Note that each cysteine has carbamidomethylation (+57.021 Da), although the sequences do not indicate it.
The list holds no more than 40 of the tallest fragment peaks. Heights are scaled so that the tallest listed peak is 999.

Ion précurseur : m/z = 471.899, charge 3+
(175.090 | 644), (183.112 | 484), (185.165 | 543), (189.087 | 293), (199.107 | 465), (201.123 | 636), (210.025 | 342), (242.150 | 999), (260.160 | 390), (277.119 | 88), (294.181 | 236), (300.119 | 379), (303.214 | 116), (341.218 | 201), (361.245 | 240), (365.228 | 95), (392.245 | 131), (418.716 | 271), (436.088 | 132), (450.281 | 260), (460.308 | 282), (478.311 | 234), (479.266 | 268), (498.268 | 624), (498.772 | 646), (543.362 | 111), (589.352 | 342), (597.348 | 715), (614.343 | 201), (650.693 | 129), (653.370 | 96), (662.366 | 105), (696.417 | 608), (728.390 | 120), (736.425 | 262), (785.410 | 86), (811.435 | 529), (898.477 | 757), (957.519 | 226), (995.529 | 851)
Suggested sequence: MASEPSDVFFKR (99%)
PTMs: none; Molecular formula: C63H96N16O19S; Theoretical neutral mass: 1412.6758 Da; Explained intensity: 40%; Bond coverage: 6 of 11; Neutral mass: 1412.675 Da; Order not shown by the fragments: M1-E4, S6-D7, K11-R12
Assigned peaks: a2 175.090; internal-PSD 300.119; y2 303.214; y3 450.281; y8++ 498.268; y8++ 13C 498.772; y4 597.348; y5 696.417; y7 898.477; y8 995.529
Likely interfering peptide: KHVLPTFEVTLK [z=3] - y3 361.245; b3 365.228; b4 478.311; y5 589.352; y6 736.425

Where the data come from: organism=Salmo salar. Sample details: material: blood plasma. Cleavage enzyme: trypsin. Spectrometer: Q Exactive.